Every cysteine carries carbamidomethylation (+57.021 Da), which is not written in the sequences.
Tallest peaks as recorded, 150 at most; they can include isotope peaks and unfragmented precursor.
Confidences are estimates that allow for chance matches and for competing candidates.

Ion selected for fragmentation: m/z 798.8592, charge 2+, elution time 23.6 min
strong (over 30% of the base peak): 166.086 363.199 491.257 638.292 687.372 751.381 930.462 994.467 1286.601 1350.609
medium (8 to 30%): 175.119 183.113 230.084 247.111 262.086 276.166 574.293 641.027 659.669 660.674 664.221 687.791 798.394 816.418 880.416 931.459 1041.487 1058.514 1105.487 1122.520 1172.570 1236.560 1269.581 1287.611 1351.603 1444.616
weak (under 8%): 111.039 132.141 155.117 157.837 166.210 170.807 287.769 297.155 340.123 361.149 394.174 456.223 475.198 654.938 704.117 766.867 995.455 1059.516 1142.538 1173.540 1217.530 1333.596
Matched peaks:
* 175.119 = y1
* 276.166 = y2
* 363.199 = y3
* 491.257 = y4
* 638.292 = y5
* 751.381 = y6
* 880.416 = y7
* 994.467 = y8
* 1122.520 = y9
* 1236.560 = y10
* 1350.609 = y11
* 247.111 = b2
* 361.149 = b3
* 475.198 = b4
* 574.293 = y5-CH4SO
* 816.418 = y7-CH4SO
* 930.462 = y8-CH4SO
* 1105.487 = y9-NH3
* 1172.570 = y10-CH4SO
* 1286.601 = y11-CH4SO
* 1333.596 = y11-NH3
* 183.113 = b2-CH4SO
* 297.155 = b3-CH4SO
* 931.459 = y8-CH4SO isotope
* 1287.611 = y11-CH4SO isotope
* 1351.603 = y11 isotope
What it could be:
- VM(ox)NNQNELM(ox)QSTR | confident, 99%
Mods: oxidation on M2 and oxidation on M9 | Formula: C61H105N21O25S2 | Theoretical neutral mass: 1595.7032 Da | Intensity explained: 63% | Cleavages seen: 11 of 12 | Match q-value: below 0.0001 | Order not fixed by the main ion series: V1-M2

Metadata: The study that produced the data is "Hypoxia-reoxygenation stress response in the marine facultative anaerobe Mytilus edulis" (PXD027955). Sample origin: Mytilus edulis. Conditions of this sample: material: digestive gland mitochondria; extract: phosphoprotein enrichment; treatment: normoxic control. The peptides result from digestion with trypsin. The measurements were made on Q Exactive.